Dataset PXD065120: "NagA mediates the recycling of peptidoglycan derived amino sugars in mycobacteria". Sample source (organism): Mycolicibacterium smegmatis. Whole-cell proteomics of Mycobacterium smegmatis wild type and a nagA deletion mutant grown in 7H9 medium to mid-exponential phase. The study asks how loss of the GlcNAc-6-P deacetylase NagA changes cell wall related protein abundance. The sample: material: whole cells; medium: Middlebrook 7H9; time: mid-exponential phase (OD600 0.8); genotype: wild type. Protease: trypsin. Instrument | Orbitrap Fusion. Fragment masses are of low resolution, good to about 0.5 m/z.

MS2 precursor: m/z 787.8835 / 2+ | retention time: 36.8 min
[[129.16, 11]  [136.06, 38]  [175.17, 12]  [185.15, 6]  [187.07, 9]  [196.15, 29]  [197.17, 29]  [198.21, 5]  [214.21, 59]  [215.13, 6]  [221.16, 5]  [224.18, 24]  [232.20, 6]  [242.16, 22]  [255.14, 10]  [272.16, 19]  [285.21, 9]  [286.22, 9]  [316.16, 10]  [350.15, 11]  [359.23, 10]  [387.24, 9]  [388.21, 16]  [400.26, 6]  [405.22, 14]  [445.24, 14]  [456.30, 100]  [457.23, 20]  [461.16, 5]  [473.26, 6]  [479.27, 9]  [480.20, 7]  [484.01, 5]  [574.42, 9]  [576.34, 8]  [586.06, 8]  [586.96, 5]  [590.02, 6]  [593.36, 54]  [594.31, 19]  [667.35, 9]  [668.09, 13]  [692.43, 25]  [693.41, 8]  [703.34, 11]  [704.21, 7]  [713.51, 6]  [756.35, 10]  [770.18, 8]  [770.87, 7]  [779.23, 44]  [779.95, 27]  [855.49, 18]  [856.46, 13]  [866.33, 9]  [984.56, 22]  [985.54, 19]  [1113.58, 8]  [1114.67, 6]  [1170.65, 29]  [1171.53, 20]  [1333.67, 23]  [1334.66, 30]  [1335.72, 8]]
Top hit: QLYGEEYVHPSPR
Conf.: near certain
Modifications: none | Share of listed intensity explained: 68% | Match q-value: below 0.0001
Matched peaks:
- y(4), 456.30
- a(2), 214.21
- y(5), 593.36
- precursor-18^2, 779.23
- imm Y, 136.06
- y(10), 1170.65
- y(6), 692.43
- b(2)-18, 224.18
- y(11), 1333.67
- b(2), 242.16
- y(8), 984.56
- y(4) 13C, 457.23
- y(10) 13C, 1171.53
- y(2), 272.16
- y(5) 13C, 594.31
- y(7), 855.49
- b(3)-17, 388.21
- b(4)-17, 445.24
- b(3), 405.22
- y(1), 175.17
- b(6)-17, 703.34
- y(2)-17, 255.14
- y(3), 359.23
- b(3)-18, 387.24
- b(5)-17, 574.42
- b(7)-17, 866.33
- y(11)^2, 667.35
- y(10)^2, 586.06
- y(5)-17, 576.34
- y(9), 1113.58
- y(6) 13C, 693.41
- y(9) 13C, 1114.67
- y(8)-18^2, 484.01